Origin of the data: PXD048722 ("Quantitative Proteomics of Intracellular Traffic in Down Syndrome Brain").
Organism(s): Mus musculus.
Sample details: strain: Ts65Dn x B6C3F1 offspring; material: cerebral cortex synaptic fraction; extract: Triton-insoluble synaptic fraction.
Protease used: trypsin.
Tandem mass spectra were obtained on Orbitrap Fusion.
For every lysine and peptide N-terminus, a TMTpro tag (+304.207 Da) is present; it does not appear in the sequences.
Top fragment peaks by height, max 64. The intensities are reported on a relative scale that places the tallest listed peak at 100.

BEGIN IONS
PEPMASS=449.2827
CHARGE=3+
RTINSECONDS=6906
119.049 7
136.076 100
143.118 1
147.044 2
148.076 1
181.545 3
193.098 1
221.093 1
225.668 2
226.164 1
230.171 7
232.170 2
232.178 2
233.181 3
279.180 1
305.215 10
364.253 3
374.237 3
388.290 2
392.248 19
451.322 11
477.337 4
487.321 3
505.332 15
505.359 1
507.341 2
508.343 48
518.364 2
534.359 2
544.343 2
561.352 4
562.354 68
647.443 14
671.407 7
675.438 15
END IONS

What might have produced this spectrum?
1) SLGLYGK (confidence 0.99)

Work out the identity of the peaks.
136.076 is Imm-Y, 562.354 is b3, 508.343 is y2, 392.248 is b1, 505.332 is b2, 675.438 is b4, 647.443 is a4, 451.322 is y1, 305.215 is cleaved tag, 671.407 is y3, 477.337 is a2, 364.253 is a1, 487.321 is b2-H2O, 534.359 is a3, 544.343 is b3-H2O, 193.098 is internal YG-CO, 226.164 is y1²⁺, 221.093 is internal YG